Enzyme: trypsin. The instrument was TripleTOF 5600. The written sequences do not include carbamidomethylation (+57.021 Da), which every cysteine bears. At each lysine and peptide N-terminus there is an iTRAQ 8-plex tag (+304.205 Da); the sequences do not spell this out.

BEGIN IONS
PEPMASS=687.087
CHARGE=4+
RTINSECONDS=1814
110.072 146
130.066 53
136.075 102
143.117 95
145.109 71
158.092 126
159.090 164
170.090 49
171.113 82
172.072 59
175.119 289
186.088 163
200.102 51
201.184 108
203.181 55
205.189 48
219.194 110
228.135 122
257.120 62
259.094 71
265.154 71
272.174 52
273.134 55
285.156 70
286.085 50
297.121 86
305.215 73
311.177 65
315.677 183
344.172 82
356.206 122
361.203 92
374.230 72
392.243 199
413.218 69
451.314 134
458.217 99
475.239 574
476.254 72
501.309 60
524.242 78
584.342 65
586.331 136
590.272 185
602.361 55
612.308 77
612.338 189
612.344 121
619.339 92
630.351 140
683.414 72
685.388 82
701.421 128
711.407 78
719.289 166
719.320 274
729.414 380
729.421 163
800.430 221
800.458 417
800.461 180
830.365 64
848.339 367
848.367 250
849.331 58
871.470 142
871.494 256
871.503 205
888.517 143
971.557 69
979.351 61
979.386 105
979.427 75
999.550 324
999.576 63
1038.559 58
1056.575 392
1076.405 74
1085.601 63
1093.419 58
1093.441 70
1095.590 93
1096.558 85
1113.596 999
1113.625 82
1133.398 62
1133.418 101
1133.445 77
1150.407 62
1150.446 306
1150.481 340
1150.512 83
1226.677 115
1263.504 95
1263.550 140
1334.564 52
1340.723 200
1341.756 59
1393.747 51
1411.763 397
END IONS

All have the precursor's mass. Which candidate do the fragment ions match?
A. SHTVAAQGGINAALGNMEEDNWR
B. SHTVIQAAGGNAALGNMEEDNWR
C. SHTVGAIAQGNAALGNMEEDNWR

A, that is, SHTVAAQGGINAALGNMEEDNWR.

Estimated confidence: 0.99
Annotation: Imm-H at 110.072; internal VA-CO at 143.117; y1-NH3 at 158.092; Imm-W at 159.090; internal VA at 171.113; internal GN at 172.072; y1 at 175.119; internal QG at 186.088; internal AQ at 200.102; internal IN at 228.135; internal EE at 259.094; b2 2+ at 265.154; internal GIN at 285.156; cleaved tag at 305.215; b3 2+ at 315.677; y2-NH3 at 344.172; b4-H2O 2+ at 356.206; y2 at 361.203; b1 at 392.243; y3-NH3 at 458.217; y3 at 475.239; a2 at 501.309; y4 at 590.272; a3 at 602.361; b3-H2O at 612.338; b3 at 630.351; a4 at 701.421; b4-H2O at 711.407; y5 at 719.320; b4 at 729.421; b5 at 800.458; y6 at 848.367; b6 at 871.494; a7 at 971.557; y7 at 979.386; b7 at 999.550; b8-H2O at 1038.559; b8 at 1056.575; y8-NH3 at 1076.405; a9 at 1085.601; y8 at 1093.441; b9-H2O at 1095.590; b9-NH3 at 1096.558; b9 at 1113.596; y9-NH3 at 1133.445; y9 at 1150.446; b10 at 1226.677; y10 at 1263.550; y11 at 1334.564; b11 at 1340.723; b12-H2O at 1393.747; b12 at 1411.763